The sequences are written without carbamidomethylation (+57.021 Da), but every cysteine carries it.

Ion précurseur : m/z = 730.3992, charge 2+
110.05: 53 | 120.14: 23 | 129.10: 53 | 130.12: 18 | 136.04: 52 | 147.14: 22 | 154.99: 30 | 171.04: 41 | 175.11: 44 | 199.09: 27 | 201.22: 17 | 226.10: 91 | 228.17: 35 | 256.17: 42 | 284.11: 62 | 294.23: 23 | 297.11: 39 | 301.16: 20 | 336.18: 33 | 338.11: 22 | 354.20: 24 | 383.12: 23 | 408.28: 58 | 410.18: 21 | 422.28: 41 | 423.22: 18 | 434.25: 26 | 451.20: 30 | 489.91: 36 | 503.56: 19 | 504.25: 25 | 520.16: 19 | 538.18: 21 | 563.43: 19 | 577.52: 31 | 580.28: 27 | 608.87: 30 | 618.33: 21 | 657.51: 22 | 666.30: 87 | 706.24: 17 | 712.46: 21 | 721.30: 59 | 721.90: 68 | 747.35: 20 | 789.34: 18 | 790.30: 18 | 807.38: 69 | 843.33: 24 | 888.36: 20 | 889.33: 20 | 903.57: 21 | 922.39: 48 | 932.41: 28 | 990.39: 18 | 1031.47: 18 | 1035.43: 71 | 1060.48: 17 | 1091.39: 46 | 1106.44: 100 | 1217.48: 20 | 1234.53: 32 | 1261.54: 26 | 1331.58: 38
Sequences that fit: {"KPQALDNIEIYR": "99%"}
Modifications: none
Elemental formula: C65H106N18O20
Theoretical neutral mass: 1458.7831 Da
Precursor mass error: +0.5 ppm
Explained intensity: 45%
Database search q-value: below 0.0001
Taxon: Salmonella phage
Observed mass: 1458.784 Da
Interpreted peaks:
m/z 1106.44: y9
m/z 226.10: b2
m/z 666.30: y11²⁺
m/z 1035.43: y8
m/z 807.38: y6
m/z 721.30: precursor-H2O²⁺
m/z 136.04: imm. Y
m/z 922.39: y7
m/z 175.11: y1
m/z 1331.58: y11
m/z 336.18: b3-H2O
m/z 1234.53: y10
m/z 608.87: y10-H2O²⁺
m/z 451.20: y3
m/z 580.28: y4
m/z 434.25: y3-NH3
m/z 354.20: b3
m/z 338.11: y2
m/z 538.18: b5
m/z 1217.48: y10-NH3
m/z 520.16: b5-H2O
m/z 790.30: y6-NH3
m/z 789.34: y6-H2O

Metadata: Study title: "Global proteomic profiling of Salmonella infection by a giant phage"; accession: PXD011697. The analysed material came from Salmonella phage SPN3US. Experimental condition: material: cells; medium: M9CA medium with glucose. Digestion protease: trypsin. Measured on Orbitrap Fusion Lumos. Fragment masses are of low resolution, good to about 0.5 m/z.